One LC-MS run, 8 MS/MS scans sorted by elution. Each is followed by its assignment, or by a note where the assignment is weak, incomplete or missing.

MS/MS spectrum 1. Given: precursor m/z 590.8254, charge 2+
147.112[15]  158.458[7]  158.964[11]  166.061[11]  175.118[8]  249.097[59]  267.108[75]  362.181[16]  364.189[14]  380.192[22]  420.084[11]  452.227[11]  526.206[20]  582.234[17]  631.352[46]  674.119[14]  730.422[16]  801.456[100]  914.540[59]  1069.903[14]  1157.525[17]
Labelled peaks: 175.118: y1 +R | 631.352: y5 | 730.422: y6 +V | 801.456: y7 +A | 914.540: y8 +I | 267.108: b2 +EH | 380.192: b3 +I | 249.097: b2-H2O | 362.181: b3-H2O
Possible sequences: {"EHIAVAEAK[+57.0215]R": "70%"}

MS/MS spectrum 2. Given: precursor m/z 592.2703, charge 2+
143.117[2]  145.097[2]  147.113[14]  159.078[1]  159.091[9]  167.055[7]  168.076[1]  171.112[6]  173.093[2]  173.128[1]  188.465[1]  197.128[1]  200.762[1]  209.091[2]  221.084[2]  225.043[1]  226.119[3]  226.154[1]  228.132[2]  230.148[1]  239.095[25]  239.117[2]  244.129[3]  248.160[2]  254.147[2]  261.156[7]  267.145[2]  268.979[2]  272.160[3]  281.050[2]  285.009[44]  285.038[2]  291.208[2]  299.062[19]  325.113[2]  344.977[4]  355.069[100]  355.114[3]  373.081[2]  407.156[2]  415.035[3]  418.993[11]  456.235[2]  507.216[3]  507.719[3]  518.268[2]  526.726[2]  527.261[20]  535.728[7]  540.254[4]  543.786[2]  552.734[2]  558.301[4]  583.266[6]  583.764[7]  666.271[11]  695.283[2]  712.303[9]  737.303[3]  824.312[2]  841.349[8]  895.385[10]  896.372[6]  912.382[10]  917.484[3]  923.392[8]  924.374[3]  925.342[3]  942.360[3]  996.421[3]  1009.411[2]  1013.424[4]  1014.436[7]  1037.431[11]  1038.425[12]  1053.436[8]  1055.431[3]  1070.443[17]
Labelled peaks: 147.113: y1 +K | 261.156: y2 +N | 518.268: y4 +AW | 712.303: y6 +GD[+21.9819] | 841.349: y7 +E | 912.382: y8 +A | 1013.424: y9 +T | 507.216: y9²⁺ | 1070.443: y10 +G | 535.728: y10²⁺ | 171.112: b2 +LG | 272.160: b3 +T | 666.271: b7 | 737.303: b8 +A | 923.392: b9 +W | 1037.431: b10 +N | 244.129: y2-NH3 | 695.283: y6-NH3 | 824.312: y7-NH3 | 1053.436: y10-NH3 | 526.726: y10-H2O²⁺ | 254.147: b3-H2O | 143.117: a2 | 895.385: a9 | 583.266: precursor-H2O²⁺ | 583.764: precursor-NH3²⁺ | 159.091: immonium W | 507.719: y9²⁺ 13C | 1038.425: b10 13C
Possible sequences: {"LGTAEGDAWNK plus a sodium ion in place of a proton (+21.982 Da), site not determined": "90%"}
Taxon: Bdellovibrio bacteriovorus

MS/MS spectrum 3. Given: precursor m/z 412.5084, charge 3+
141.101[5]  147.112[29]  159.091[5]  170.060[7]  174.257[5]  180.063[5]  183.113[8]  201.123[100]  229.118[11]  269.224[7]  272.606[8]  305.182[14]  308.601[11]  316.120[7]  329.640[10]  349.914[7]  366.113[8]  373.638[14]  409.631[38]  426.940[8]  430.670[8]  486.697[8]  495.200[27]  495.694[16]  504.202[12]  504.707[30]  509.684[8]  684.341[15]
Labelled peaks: 147.112: y1 +K | 305.182: y3 +SA | 329.640: y6²⁺ +SD[+37.9469]I | 430.670: y8²⁺ +SD | 504.202: y9²⁺ +F | 229.118: b2 +DI | 495.200: y9-H2O²⁺ | 495.694: y9-NH3²⁺ | 201.123: a2
Possible sequences: {"DIFSDSDISAK plus a calcium ion in place of two protons (+37.947 Da), site not determined": "90%"}
Taxon: Bdellovibrio bacteriovorus

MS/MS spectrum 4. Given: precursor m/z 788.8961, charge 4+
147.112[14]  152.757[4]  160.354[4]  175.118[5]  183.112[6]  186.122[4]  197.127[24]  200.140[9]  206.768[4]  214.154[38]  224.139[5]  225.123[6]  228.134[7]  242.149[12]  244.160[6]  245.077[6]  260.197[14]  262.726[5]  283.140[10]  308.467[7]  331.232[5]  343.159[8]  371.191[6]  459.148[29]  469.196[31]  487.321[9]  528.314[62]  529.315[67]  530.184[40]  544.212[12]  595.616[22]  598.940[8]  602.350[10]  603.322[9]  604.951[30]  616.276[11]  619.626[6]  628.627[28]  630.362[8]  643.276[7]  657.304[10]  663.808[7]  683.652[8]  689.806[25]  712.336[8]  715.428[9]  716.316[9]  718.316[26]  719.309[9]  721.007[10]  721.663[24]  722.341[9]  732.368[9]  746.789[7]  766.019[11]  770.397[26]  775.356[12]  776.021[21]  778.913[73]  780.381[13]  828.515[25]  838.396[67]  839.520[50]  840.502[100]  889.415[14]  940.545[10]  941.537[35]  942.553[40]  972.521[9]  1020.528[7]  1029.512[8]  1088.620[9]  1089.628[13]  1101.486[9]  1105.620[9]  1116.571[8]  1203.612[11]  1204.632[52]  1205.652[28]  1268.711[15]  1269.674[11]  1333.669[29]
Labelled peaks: 147.112: y1 +K | 260.197: y2 +L | 487.321: y4 +NL | 602.350: y5 +D | 715.428: y6 +L | 828.515: y7 +L | 1105.620: y9 +NY | 1268.711: y10 +Y | 544.212: b5 | 657.304: b6 +I | 838.396: b16²⁺ | 604.951: b17³⁺ +H | 628.627: b18³⁺ +A | 721.007: b20³⁺ +YN | 775.356: b21³⁺ +Y | 1088.620: y9-NH3 | 1203.612: y21-H2O²⁺ | 1089.628: y9-NH3 13C
Possible sequences: {"SGFDHIANKPHASPTDHAYNYLLDNLLK isolated at M+1": "90%"}
Chemical formula: C142H211N39O43 | Taxon: Bdellovibrio bacteriovorus

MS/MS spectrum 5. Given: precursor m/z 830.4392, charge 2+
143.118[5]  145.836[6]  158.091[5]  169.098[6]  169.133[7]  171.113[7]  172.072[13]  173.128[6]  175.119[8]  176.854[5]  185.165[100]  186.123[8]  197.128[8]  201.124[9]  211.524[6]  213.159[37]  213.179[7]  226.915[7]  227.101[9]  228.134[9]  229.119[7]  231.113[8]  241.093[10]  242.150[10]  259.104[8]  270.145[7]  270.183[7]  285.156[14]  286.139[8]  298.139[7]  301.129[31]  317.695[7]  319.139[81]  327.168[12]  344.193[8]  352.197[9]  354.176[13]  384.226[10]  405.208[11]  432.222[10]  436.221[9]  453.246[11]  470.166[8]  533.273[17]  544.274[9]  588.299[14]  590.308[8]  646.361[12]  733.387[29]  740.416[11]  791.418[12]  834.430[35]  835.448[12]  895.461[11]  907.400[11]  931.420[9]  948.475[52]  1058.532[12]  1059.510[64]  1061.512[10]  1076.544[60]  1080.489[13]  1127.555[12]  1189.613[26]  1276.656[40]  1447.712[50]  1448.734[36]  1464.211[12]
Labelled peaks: 319.139: y2 +HY | 432.222: y3 +L | 533.273: y4 +T | 646.361: y5 +L | 733.387: y6 +S | 834.430: y7 +T | 948.475: y8 +N | 1076.544: y9 +Q | 1189.613: y10 +I | 1276.656: y11 +S | 1447.712: y13 +GN | 213.159: b2 +VL | 270.183: b3 +G | 384.226: b4 +N | 301.129: y2-H2O | 1058.532: y9-H2O | 1059.510: y9-NH3 | 453.246: b5-H2O | 185.165: a2 | 143.118: int. LG-CO | 171.113: int. LG | 172.072: int. GN | 173.128: int. SI-CO | 201.124: int. SI | 241.093: int. GNS-H2O | 242.150: int. IQ | 259.104: int. GNS | 285.156: int. LGN | 352.197: int. TLH
Possible sequences: {"VLGNSIQNTSLTLHY": "99%"}
Chemical formula: C73H118N20O24 | Precursor mass error: +0.6 ppm | Taxon: Bdellovibrio bacteriovorus

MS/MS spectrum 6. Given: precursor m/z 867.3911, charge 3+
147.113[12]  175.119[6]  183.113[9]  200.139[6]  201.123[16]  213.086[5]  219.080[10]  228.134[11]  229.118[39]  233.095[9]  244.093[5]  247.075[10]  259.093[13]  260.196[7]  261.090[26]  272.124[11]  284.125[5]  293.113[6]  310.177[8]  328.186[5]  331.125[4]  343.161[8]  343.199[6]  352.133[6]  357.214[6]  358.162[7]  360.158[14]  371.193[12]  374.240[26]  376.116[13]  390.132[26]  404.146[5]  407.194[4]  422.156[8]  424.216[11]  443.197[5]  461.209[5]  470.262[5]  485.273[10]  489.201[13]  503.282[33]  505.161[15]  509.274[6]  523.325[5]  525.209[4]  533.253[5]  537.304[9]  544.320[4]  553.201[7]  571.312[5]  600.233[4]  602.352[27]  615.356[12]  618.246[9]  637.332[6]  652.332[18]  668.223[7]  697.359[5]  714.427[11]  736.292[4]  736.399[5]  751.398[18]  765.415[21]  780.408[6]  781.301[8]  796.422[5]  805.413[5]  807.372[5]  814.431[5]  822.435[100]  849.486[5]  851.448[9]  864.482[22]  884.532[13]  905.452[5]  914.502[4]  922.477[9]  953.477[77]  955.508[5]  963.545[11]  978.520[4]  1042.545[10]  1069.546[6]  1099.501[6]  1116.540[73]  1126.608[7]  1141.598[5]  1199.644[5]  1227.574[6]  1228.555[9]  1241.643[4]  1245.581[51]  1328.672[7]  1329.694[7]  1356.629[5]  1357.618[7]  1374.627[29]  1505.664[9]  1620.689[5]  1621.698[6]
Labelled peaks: 175.119: y1 +R | 780.408: y6 | 851.448: y7 +A | 922.477: y8 +A | 1069.546: y9 +F | 229.118: b2 +VE | 358.162: b3 +E | 485.273: y4-NH3 | 905.452: y8-NH3 | 201.123: a2
Possible sequences: {"VEEAM[+15.9949]NHDFGTPDAFAAMFEVVR isolated at M+1": "85%"}
Chemical formula: C114H167N29O37S2 | Taxon: Bdellovibrio bacteriovorus

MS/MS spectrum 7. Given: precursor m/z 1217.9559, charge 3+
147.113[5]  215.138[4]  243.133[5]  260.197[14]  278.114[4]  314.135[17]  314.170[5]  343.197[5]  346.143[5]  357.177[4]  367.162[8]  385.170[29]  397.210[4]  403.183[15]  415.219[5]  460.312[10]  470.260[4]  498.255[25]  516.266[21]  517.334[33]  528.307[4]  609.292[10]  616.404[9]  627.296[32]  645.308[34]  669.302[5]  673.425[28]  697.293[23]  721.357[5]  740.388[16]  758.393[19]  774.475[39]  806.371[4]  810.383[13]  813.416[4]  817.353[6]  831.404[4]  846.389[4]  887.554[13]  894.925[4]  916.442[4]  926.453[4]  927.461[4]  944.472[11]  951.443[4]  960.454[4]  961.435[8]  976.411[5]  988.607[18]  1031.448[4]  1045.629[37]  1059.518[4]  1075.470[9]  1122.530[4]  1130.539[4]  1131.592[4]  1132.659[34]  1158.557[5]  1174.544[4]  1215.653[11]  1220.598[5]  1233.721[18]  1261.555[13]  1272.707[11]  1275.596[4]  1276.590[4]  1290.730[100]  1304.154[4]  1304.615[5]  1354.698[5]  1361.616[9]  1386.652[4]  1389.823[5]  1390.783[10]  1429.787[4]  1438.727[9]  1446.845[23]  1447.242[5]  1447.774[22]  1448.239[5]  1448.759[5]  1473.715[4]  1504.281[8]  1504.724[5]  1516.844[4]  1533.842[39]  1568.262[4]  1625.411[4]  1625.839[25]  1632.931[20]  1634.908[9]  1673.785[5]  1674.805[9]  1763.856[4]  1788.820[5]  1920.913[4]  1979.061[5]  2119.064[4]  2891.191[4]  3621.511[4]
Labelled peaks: 147.113: y1 +K | 260.197: y2 +L | 460.312: y4 +TV | 517.334: y5 +G | 616.404: y6 +V | 673.425: y7 +G | 774.475: y8 +T | 887.554: y9 +I | 988.607: y10 +T | 1045.629: y11 +G | 1132.659: y12 +S | 1233.721: y13 +T | 1290.730: y14 +G | 1389.823: y15 +V | 1533.842: y17 +SG | 1632.931: y18 +V | 1447.242: y29²⁺ | 403.183: b4 | 516.266: b5 +L | 645.308: b6 +E | 758.393: b7 +I | 944.472: b8 +W | 1673.785: b15 | 1788.820: b16 +D | 894.925: b16²⁺ | 960.454: b17²⁺ +M | 1059.518: b19²⁺ +VV | 1272.707: y14-H2O | 1429.787: y16-NH3 | 1516.844: y17-NH3 | 1438.727: y29-NH3²⁺ | 314.135: b3-H2O | 385.170: b4-H2O | 498.255: b5-H2O | 627.296: b6-H2O | 740.388: b7-H2O | 926.453: b8-H2O | 951.443: b17-H2O²⁺ | 1122.530: b21-H2O²⁺ | 215.138: int. TI | 243.133: int. LE | 314.170: int. ALE | 343.197: int. KVD | 346.143: int. VDM | 415.219: int. TALE | 927.461: b8-H2O 13C
Possible sequences: {"ETTALEIWNDTDGKVDMVVSGVGTSGTITGVGTVLK isolated at M+1": "99%"}
Chemical formula: C157H260N40O57S | Taxon: Bdellovibrio bacteriovorus

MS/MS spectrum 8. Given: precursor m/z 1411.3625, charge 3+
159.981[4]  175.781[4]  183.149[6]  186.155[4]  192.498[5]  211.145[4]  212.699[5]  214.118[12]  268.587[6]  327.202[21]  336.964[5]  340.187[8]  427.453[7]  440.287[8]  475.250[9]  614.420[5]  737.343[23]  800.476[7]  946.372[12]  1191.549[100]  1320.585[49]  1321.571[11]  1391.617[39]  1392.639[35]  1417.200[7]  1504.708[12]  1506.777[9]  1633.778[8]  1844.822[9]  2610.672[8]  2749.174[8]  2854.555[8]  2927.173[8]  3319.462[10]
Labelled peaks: 475.250: y4 | 737.343: y6 +FD | 1191.549: y10 | 1320.585: y11 +E | 1391.617: y12 +A | 1504.708: y13 +L | 1633.778: y14 +E | 214.118: b2 +VN | 327.202: b3 +I | 440.287: b4 +L | 800.476: b7 +VNF | 183.149: int. PL-CO | 211.145: int. PL | 340.187: int. PLE
Possible sequences: {"VNILVNFFGKPEEYVFGDFNGPLELAEPIEDFDNDVK isolated at M+2": "80%", "VNILVNFFGKPEEYVFGDFN[+0.9840]GPLELAEPIEDFDNDVK isolated at M+1": "10%"}
A deamidated peptide is hard to tell from a heavier isotope of the unmodified one.
Taxon: Bdellovibrio bacteriovorus

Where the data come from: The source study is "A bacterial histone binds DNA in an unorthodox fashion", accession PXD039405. The sample: organism: Bdellovibrio bacteriovorus; material: cells; extract: whole cell extract; method: Q Exactive, HCD, 120 min gradient. The protease used was trypsin. How were the ions fragmented? By HCD.